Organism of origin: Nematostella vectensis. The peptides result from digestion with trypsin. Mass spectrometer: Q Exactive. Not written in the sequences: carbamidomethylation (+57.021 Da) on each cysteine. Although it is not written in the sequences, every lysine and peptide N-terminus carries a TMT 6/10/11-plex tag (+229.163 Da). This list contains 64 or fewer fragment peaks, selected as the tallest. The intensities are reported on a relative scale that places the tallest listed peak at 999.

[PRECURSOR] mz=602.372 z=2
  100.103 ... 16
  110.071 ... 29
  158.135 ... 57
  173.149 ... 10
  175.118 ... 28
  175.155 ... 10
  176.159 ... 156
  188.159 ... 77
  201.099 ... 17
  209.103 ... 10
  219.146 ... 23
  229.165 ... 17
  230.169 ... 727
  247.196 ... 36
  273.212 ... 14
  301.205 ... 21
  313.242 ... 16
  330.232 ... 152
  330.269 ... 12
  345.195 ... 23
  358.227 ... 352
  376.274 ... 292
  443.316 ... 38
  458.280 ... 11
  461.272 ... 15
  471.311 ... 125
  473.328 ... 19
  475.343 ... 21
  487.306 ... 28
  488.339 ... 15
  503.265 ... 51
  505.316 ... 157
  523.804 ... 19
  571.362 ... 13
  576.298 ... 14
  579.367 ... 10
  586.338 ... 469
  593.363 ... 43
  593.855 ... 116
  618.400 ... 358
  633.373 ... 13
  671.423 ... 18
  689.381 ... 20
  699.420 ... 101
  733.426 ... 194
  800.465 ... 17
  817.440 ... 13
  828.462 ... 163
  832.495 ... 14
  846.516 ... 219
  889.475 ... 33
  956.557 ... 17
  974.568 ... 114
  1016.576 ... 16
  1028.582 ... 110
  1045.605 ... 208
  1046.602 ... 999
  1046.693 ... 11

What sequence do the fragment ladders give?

Precursor at m/z 602.372 and 2+, hence neutral mass 1202.729 Da.

y series | from C-terminus | start H2O + H+ (19.018):
y1 376.274: +357.256 = K(+229.16)
y2 505.316: +129.042 = E
y3 618.400: +113.084 = L/I
y4 733.426: +115.026 = D
y5 832.495: +99.069 = V
Remaining mass between the last y ion and MH+: 371.24 = tentatively A + A, after taking off the terminal +229.16

Reading the b ions from the N-terminus, with a proton (1.007) as the start:
b1 301.205: +300.198 = A with the terminal +229.16
b3 471.311: +170.106 = a mass that would fit A + V, or G + L/I
b4 586.338: +115.027 = D
b5 699.420: +113.082 = L/I
b6 828.462: +129.042 = E
MH+ less water exceeds the last b ion by 357.26, corresponding to K(+229.16)

The complement of y 832.495 lies 71.04 from b 301.205: A

Peptide matched to the spectrum: AAVDLEK, computed mass 1202.728 Da. The ladders do not distinguish L from I.

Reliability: 98%
Marked peaks: 230.17 = whole tag | 273.21 = a1 | 301.21 = b1 | 376.27 = y1 | 443.32 = a3 | 471.31 = b3 | 487.31 = y2-H2O | 505.32 = y2 | 586.34 = b4 | 593.36 = precursor-H2O^2 | 593.86 = precursor-NH3^2 | 618.40 = y3 | 671.42 = a5 | 699.42 = b5 | 733.43 = y4 | 800.47 = a6 | 828.46 = b6 | 832.50 = y5